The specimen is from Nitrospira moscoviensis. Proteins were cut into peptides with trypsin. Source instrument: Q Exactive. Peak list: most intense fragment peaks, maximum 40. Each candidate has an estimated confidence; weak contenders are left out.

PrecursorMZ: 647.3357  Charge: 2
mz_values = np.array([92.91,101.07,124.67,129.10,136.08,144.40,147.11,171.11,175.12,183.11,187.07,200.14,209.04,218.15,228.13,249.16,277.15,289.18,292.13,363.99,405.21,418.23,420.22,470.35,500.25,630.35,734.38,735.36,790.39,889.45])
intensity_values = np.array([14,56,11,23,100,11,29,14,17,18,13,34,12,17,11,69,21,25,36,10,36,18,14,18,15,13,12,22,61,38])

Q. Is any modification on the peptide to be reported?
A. Modifications to report: none.

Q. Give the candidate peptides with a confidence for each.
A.
#1 IYQVGESVEAAK | firm

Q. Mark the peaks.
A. [(101.07, "imm. Q"), (129.10, "y_1-H2O"), (136.08, "imm. Y"), (147.11, "y_1"), (187.07, "int. GE"), (200.14, "y_2-H2O"), (218.15, "y_2"), (228.13, "int. QV"), (249.16, "a_2"), (277.15, "b_2"), (289.18, "y_3"), (292.13, "int. YQ"), (405.21, "b_3"), (418.23, "y_4"), (500.25, "y_10-H2O 2+"), (790.39, "y_8"), (889.45, "y_9")]

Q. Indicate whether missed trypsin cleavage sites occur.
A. None present.